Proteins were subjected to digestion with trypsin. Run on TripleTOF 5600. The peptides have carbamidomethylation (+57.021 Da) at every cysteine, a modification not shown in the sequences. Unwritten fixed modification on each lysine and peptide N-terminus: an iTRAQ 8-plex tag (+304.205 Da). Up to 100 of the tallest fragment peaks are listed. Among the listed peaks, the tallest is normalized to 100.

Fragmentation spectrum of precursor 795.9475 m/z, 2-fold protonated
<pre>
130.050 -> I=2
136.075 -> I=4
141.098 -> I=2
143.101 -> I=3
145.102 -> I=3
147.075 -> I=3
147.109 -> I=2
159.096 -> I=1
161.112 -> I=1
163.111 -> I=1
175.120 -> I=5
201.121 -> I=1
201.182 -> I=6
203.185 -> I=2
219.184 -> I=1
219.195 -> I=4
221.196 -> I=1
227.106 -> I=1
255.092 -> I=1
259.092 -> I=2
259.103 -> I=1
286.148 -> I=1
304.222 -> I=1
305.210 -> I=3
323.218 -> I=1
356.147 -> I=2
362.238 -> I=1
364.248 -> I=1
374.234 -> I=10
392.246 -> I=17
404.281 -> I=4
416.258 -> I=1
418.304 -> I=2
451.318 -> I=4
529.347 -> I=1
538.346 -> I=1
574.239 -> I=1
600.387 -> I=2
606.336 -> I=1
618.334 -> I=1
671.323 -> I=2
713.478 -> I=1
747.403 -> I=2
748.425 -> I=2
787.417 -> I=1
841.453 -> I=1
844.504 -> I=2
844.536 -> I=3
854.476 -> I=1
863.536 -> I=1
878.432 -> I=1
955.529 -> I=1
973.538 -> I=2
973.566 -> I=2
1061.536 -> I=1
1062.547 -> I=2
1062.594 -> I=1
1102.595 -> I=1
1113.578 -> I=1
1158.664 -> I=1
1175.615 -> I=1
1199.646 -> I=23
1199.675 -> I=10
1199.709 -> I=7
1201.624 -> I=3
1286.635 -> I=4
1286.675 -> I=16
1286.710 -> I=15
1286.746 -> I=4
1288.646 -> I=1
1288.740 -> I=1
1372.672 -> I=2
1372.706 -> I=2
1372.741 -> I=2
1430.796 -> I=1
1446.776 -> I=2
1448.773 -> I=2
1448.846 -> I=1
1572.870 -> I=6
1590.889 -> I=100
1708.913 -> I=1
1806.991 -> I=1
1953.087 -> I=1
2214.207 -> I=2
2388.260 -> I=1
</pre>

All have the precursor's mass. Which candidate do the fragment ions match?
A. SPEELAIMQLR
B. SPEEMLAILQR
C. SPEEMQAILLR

It's B: SPEEMLAILQR.

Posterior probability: 0.99
Peak annotations:
- 175.120: y1
- 286.148: y2-NH3
- 364.248: a1
- 392.246: b1
- 416.258: y3
- 529.347: y4
- 600.387: y5
- 618.334: b3
- 713.478: y6
- 787.417: precursor-NH3²⁺
- 844.504: y7
- 878.432: b5
- 955.529: y8-H2O
- 973.538: y8
- 1062.547: b7
- 1102.595: y9
- 1175.615: b8
- 1199.646: y10
- 1590.889: precursor